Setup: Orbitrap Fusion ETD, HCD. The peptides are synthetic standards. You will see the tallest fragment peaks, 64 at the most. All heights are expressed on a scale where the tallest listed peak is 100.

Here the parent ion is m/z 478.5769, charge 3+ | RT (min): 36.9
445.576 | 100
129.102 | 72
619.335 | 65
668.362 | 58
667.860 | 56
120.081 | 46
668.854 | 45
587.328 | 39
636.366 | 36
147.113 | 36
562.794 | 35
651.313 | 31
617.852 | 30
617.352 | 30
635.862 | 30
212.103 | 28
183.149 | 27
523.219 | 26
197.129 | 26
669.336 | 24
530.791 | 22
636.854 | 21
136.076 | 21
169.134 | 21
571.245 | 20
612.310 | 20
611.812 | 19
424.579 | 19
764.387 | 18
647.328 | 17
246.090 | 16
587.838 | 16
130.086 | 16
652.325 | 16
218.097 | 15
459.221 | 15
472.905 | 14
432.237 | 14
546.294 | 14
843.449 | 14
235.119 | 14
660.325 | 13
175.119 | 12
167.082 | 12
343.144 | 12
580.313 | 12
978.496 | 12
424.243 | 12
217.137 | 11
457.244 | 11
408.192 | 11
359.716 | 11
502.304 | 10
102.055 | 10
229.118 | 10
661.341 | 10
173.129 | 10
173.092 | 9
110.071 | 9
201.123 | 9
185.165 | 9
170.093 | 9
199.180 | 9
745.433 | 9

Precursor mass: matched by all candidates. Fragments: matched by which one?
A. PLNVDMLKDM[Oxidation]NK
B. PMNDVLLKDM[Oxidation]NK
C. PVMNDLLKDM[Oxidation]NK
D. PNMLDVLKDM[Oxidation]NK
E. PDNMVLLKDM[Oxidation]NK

Chosen: D (PNMLDVLKDM[Oxidation]NK).

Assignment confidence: confident, 99%
Interpreted peaks:
129.102,y1-H2O
130.086,y1-NH3
147.113,y1
212.103,b2
343.144,b3
408.192,y3
432.237,y7 2+
457.244,prec-CH4SO 3+
459.221,y4-CH4SO
472.905,prec-NH3 3+
523.219,y4
546.294,y9 2+
611.812,y10 2+
612.310,y10 2+ M+1
651.313,y5
652.325,y5 M+1
660.325,y11-NH3 2+
978.496,y8